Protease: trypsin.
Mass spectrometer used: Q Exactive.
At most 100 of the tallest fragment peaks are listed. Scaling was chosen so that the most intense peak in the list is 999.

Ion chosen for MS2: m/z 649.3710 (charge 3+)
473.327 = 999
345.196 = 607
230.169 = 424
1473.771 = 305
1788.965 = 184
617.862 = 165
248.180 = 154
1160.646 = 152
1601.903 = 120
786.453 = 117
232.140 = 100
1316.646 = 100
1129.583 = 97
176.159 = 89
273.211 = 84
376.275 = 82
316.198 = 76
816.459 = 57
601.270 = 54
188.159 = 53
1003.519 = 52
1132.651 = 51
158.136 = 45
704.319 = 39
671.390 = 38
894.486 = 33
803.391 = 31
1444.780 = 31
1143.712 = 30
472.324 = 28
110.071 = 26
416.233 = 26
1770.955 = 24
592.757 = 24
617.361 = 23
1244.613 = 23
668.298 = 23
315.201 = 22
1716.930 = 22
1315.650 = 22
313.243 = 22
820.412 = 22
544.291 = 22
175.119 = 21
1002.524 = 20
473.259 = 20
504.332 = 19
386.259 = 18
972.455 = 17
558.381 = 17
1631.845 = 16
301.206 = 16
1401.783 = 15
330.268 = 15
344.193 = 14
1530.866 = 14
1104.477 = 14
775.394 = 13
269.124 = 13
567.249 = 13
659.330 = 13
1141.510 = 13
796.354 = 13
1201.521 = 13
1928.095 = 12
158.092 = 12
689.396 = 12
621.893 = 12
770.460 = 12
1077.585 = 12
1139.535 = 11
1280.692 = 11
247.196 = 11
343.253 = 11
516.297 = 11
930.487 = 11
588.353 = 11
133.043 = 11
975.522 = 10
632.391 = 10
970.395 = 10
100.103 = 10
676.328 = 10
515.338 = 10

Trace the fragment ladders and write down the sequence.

A precursor at m/z 649.3710 with charge 3+ means a neutral mass of 1945.091 Da.

The y-ion series, read from the C-terminus, with a start of 19.018 (water plus a proton):
y1 376.275: +357.257 = K(+229.16)
y2 473.327: +97.052 = P
y3 588.353: +115.026 = D
y4 689.396: +101.043 = T
y5 786.453: +97.057 = P
y6 1143.712: +357.259 = K(+229.16)
y 1530.866: +387.154 = a gap that this step does not resolve
y 1601.903: +71.037 = A
From the last y ion up to MH+: 344.20 = tentatively D, after taking off the terminal +229.16

The b series is read from the N-terminus and starts from a proton (1.007):
b1 345.196: +344.189 = tentatively D, after taking off the terminal +229.16
b2 416.233: +71.037 = A
b3 473.259: +57.026 = G
b4 544.291: +71.032 = A
b5 704.319: +160.028 = C(+57.02)
b6 803.391: +99.072 = V
b7 1160.646: +357.255 = K(+229.16)
b 1473.771: +313.125 = a gap that this step does not resolve
(MH+ - H2O) less the final b ion: 454.32 = perhaps K(+229.16) + P (order unknown)

These singly charged ions give only part of the sequence: [344.189 Da]AGAC(+57.02)VK(+229.16)PTDPK(+229.16).

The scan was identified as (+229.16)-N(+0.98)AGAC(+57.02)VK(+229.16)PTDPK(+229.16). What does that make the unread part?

344.189 = (+229.16)-N(+0.98) (calculated 344.190)
The whole peptide comes to 1945.091 Da, against 1945.091 measured.

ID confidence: 99%
Identified fragments:
* 133.043 = immonium C(cam)
* 230.169 = cleaved tag
* 345.196 = b1
* 376.275 = y1
* 416.233 = b2
* 473.259 = b3
* 473.327 = y2
* 516.297 = a4
* 544.291 = b4
* 588.353 = y3
* 617.361 = C(+57.02)VK(+229.16) internal
* 621.893 = y7²⁺
* 671.390 = y4-H2O
* 676.328 = a5
* 689.396 = y4
* 704.319 = b5
* 775.394 = a6
* 786.453 = y5
* 803.391 = b6
* 1132.651 = a7
* 1143.712 = y6
* 1160.646 = b7
* 1473.771 = b10
* 1530.866 = y10
* 1601.903 = y11